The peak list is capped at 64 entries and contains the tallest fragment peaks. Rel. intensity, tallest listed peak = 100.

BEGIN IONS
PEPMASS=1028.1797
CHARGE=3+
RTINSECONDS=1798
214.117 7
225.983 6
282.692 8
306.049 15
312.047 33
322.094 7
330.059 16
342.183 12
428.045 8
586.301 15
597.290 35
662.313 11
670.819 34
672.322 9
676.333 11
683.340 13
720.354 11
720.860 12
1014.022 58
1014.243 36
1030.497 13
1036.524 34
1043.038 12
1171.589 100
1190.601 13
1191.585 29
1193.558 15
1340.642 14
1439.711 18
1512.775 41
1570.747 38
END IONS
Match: NVAFRQNYEAFVMPLMPGTQEVAVDQK
Chance of being right: 60%
Not ruled out: other, 40%
Matched peaks: y11 (1171.59), y14 (1512.78), b13 (1570.75), b10^2+ (597.29), b11^2+ (670.82), y19-H2O^2+ (1036.52), b12 (1439.71), y11^2+ (586.30), b10 (1193.56), b11 (1340.64), b12^2+ isotope (720.86), int MPL (342.18), b12^2+ (720.35), b11-NH3^2+ (662.31), b2 (214.12)

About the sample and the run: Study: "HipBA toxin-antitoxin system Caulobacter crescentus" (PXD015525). Sample organism: Caulobacter vibrioides NA1000. Recorded for this sample: strain: NA1000; material: cells; genotype: wild type; time: exponential phase; medium: PYE; extract: SCX fraction, IMAC phosphopeptide enrichment. Proteins were digested with trypsin. These are HCD spectra acquired on Q Exactive.